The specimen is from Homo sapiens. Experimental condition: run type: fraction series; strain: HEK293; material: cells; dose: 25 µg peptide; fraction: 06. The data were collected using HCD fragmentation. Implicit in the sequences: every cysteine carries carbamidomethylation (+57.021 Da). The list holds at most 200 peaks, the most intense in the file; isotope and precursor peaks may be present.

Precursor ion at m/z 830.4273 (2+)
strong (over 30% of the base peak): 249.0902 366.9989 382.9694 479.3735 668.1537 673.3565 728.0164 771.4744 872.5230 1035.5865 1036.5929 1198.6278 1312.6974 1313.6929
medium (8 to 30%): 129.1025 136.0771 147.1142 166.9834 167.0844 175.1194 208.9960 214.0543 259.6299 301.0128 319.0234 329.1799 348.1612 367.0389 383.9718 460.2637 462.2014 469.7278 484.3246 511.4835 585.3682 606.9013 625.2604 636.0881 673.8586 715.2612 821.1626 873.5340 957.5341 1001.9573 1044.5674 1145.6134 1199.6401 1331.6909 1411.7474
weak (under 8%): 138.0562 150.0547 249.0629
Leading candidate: TM[Oxidation]VNYYTSVTPVLR [near certain, 99%]
Formula: C74H118N18O23S | Share of listed intensity explained: 44% | From protein: Polypyrimidine tract-binding protein 1 (PTBP1, P26599) | Protein positions: 109-122 | Taxon: Homo sapiens | Measured neutral mass: 1658.840 Da
Assignments:
* 1035.5865 = y9
* 872.5230 = y8
* 249.0902 = b2
* 1313.6929 = y11 isotope
* 1036.5929 = y9 isotope
* 1312.6974 = y11
* 771.4744 = y7
* 873.5340 = y8 isotope
* 1411.7474 = y12
* 484.3246 = y4
* 462.2014 = b4
* 625.2604 = b5
* 348.1612 = b3
* 585.3682 = y5
* 175.1194 = y1
* 136.0771 = Imm-Y